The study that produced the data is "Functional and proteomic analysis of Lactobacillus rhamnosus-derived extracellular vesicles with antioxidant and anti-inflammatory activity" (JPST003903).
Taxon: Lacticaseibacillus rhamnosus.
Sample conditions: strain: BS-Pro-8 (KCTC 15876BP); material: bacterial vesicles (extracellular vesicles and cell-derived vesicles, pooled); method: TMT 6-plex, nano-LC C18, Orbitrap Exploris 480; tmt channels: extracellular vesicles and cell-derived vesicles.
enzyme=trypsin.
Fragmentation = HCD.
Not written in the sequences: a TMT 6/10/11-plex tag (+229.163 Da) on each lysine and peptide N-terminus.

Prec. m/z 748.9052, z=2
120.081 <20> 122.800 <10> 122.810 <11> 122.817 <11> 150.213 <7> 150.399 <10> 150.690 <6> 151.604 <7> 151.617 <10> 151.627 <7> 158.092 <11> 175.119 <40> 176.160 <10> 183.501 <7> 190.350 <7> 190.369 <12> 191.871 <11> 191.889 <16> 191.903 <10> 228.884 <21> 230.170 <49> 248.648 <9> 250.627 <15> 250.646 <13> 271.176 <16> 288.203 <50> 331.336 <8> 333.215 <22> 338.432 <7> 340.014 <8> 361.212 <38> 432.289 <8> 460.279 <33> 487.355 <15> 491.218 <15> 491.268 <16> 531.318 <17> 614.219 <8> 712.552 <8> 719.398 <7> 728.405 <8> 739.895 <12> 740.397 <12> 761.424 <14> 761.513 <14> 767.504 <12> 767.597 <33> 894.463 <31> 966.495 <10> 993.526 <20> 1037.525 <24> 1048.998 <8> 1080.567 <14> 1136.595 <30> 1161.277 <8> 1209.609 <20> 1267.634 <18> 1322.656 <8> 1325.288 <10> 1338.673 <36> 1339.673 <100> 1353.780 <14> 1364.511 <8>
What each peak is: imm. F 120.081, y1-NH3 158.092, y1 175.119, cleaved tag 230.170, y2-NH3 271.176, y2 288.203, a1 333.215, b1 361.212, a2 432.289, b2 460.279, b3 531.318, precursor-H2O²⁺ 739.895, precursor-NH3²⁺ 740.397, b6 894.463, y8 966.495, b7 993.526, y9 1037.525, b8 1080.567, y10 1136.595, b9 1209.609
Leading candidate: MVASEFVSELR
Assignment confidence: confident
Chemical formula: C63[13C]4H110N15[15N]O20S | Calculated mass: 1495.7908 Da | Precursor mass error: +3.4 ppm | Share of listed intensity explained: 45% | Cleavages seen: 8 of 10 | Source protein: Ribonuclease 3 (rnc, A0AAQ2RV53)